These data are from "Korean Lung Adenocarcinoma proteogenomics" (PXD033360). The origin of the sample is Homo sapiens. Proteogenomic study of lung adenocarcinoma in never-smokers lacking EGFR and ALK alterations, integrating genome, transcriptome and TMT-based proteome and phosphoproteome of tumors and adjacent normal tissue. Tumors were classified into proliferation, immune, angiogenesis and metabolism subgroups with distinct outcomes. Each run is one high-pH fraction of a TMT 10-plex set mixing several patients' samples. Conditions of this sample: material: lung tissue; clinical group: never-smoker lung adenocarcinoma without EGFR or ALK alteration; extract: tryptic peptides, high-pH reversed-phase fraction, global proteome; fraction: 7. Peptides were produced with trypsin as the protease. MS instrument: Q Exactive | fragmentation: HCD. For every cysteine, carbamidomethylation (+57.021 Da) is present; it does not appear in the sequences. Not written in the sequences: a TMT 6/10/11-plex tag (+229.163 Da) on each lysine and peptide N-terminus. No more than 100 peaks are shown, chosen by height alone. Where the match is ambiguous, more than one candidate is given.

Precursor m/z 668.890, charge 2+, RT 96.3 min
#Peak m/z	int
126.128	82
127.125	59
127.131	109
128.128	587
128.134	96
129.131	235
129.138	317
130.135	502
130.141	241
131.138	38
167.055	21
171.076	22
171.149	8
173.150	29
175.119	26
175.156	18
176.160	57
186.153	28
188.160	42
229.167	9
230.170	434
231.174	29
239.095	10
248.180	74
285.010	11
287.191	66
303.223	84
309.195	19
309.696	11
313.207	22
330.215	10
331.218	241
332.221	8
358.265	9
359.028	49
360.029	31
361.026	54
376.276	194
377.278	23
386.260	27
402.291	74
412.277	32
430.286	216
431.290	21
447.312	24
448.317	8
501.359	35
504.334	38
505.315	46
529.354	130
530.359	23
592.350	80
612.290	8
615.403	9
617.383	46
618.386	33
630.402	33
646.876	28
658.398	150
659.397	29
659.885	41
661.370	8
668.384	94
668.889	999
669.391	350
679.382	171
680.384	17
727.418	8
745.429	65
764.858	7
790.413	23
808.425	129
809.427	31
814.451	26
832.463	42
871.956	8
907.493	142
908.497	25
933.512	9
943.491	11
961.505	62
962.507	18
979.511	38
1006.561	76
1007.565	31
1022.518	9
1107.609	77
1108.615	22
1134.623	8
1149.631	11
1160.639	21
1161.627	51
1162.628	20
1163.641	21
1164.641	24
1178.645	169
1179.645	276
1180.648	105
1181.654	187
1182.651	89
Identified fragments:
y1+ 376.276
y2+ 505.315
y3+ 592.350
y4+ 679.382
y5+ 808.425
y6+ 907.493
y7+ 1006.561
b1+ 331.218
b2+ 430.286
b3+ 529.354
b4+ 658.398
b5+ 745.429
b6+ 832.463
b7+ 961.505
y1-H2O+ 358.265
y4-H2O+ 661.370
y5-H2O+ 790.413
b2-H2O+ 412.277
b5-H2O+ 727.418
b6-H2O+ 814.451
b7-H2O+ 943.491
a1+ 303.223
a2+ 402.291
a3+ 501.359
a4+ 630.402
a7+ 933.512
p-H2O++ 659.885
p++ 668.889
whole tag 230.170
reporter ion 126.128
reporter ion 127.125
reporter ion 127.131
reporter ion 128.128
reporter ion 128.134
reporter ion 129.131
reporter ion 129.138
reporter ion 130.135
reporter ion 130.141
reporter ion 131.138
whole tag isotope 231.174
b1+ isotope 332.221
y1+ isotope 377.278
b2+ isotope 431.290
b3+ isotope 530.359
b4+ isotope 659.397
p++ isotope 669.391
y4+ isotope 680.384
y5+ isotope 809.427
y6+ isotope 908.497
b7+ isotope 962.507
y7+ isotope 1007.565
Call: TVVESSEK, probability 0.99
Mods: only the fixed ones; Theoretical neutral mass: 1335.7651 Da; Share of listed intensity explained: 76%; Bonds covered: 7 of 7; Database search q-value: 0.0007; Organism: Homo sapiens; Specificity: one end was not made by the enzyme